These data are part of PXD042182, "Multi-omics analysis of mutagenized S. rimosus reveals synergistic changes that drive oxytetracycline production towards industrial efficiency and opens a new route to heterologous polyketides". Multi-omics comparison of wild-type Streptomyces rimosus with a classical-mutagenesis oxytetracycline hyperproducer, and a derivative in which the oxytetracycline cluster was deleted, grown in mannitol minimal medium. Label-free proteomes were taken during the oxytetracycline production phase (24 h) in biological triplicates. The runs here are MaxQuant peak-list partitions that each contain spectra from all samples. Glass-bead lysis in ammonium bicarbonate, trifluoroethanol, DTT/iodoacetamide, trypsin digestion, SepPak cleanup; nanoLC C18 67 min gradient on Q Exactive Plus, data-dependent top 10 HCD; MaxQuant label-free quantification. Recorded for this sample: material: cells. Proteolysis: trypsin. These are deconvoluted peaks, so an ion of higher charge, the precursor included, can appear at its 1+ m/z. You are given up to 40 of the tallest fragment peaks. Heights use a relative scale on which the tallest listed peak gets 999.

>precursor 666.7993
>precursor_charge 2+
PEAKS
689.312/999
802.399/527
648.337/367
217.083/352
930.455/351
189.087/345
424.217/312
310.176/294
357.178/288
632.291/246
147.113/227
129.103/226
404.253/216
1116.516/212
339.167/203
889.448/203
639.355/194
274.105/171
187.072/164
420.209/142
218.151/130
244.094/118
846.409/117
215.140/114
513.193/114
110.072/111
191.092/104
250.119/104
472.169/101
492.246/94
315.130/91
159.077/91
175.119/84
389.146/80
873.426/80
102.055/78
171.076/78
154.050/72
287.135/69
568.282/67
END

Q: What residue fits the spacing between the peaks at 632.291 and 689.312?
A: Gap: 57.021 | Match: glycine (G) | Residue mass: 57.021

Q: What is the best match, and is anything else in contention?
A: SEGEGAIGPDSDAK (prob. 99%)

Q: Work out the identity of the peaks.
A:
mz,ion
102.055,imm E
129.103,y1-H2O
147.113,y1
159.077,int. EG-CO
187.072,int. EG
189.087,a2
217.083,b2
218.151,y2
244.094,int. GEG
274.105,b3
315.130,int. GEGA
420.209,y4
513.193,b6-H2O
632.291,y6
689.312,y7
802.399,y8
873.426,y9
930.455,y10
1116.516,y12

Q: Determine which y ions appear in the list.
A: y1, y2, y4, y6, y7, y8, y9, y10 and y12.

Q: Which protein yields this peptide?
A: Heparin-binding hemagglutinin (SRIMR7_16765, A0ABY3Z1H7), residues 158 to 171.

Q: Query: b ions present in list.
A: b2 and b3.

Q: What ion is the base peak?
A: Ion y7 is the peak at m/z 689.312: the last 7 residues (GPDSDAK), charge 1+.